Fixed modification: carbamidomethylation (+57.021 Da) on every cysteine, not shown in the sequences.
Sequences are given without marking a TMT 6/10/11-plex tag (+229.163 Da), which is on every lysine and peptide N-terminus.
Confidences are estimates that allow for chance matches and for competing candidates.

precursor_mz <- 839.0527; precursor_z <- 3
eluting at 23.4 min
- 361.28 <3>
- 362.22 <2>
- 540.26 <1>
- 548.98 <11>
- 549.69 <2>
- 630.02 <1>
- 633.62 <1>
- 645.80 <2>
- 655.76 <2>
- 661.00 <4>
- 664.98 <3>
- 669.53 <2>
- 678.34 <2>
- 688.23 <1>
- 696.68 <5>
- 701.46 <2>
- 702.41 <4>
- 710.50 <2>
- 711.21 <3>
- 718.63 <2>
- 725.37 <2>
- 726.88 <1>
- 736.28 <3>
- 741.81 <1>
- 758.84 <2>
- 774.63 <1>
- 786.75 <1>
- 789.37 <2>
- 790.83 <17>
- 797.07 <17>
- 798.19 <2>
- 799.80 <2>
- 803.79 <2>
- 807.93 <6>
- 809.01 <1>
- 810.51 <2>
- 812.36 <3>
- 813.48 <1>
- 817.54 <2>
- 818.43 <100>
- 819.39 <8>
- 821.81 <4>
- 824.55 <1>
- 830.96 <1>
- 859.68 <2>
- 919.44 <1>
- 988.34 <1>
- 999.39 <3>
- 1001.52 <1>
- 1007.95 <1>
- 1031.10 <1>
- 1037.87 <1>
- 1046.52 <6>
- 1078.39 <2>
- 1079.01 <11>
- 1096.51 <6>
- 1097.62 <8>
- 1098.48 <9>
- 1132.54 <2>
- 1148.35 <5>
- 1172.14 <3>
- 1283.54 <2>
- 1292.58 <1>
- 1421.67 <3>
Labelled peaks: 361.28 -> y3 +GER; 999.39 -> y10; 1096.51 -> y11 +P; 548.98 -> y11^2; 661.00 -> y13^2 +SH; 1097.62 -> b20-H2O^2; 1098.48 -> b20-NH3^2
Suggested sequence: GGLM[Oxidation]VSEM[Oxidation]ESHPPSQGPGDGER
Confidence: 0.90
Mass error: +1.8 ppm
Organism: Homo sapiens
Observed mass: 2514.136 Da

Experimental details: Organism: Homo sapiens. Experimental condition: run type: fraction series; strain: Jurkat; material: cells; health: T-cell acute lymphoblastic leukemia cell line; time: 4 hours; tmt channels: vehicle (DMSO) x3, ALV1 1 µM, ALV2 1 µM; fraction: 8. The protein sample was treated with trypsin for digestion. MS2 spectra: CID, acquired on Orbitrap Fusion Lumos. Fragment tolerance: 0.5 m/z.